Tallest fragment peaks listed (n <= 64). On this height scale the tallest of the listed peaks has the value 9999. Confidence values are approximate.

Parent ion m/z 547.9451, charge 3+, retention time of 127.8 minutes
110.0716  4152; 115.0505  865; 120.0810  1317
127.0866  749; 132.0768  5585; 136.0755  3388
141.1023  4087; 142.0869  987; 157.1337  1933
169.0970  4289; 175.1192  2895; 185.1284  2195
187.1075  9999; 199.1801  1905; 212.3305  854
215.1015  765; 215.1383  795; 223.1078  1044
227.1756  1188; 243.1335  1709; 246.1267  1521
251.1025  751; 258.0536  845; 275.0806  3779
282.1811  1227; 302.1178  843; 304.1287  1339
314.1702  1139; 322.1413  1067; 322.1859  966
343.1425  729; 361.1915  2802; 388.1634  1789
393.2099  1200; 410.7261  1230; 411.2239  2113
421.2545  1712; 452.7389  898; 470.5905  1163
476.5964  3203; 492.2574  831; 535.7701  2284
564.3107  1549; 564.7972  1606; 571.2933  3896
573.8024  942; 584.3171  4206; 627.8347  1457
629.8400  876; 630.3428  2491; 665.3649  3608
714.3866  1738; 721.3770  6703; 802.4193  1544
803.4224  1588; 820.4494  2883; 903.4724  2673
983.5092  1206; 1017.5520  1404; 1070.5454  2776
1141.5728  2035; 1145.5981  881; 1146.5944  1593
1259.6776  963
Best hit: NC[Carbamidomethyl]LLASYVHYVFR (prob. 0.99)
Mods: carbamidomethylation on C2
Formula: C76H112N20O19S
Precursor error: +0.1 ppm
Share of listed intensity explained: 50%
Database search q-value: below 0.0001
Order taken from the database: N1-C2
Interpreted peaks:
  110.07 H immonium
  120.08 F immonium
  136.08 Y immonium
  157.13 int LA-CO
  175.12 y1
  185.13 int LA
  199.18 int LL-CO
  223.11 int SY-CO
  227.18 int LL
  251.10 int SY
  258.05 b2-NH3
  275.08 b2
  304.13 int ASY-H2O
  322.14 int ASY
  322.19 y2
  361.19 y5 2+
  388.16 b3
  410.73 y6 2+
  421.25 y3
  492.26 y7 2+
  535.77 y8 2+
  571.29 y9 2+
  584.32 y4
  627.83 y10 2+
  721.38 y5
  803.42 y6-NH3
  820.45 y6
  983.51 y7
  1070.55 y8
  1141.57 y9
Another precursor seems to contribute: DVPALEITHTFLER (3+), giving b2 215.10, y4 564.31, y5 665.36, y6 802.42, y7 903.47, y9 1145.60

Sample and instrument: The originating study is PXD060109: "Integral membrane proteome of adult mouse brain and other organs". The sample material stems from Mus musculus. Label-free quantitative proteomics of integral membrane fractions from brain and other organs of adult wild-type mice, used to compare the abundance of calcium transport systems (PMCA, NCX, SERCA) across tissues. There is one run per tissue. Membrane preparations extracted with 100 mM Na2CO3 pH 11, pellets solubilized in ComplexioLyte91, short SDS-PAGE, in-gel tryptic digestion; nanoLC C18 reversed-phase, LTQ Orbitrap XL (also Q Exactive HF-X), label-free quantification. Conditions of this sample: genotype: wild type; material: spleen; extract: integral membrane fraction (carbonate-extracted); time: adult. Proteolytic enzyme: trypsin.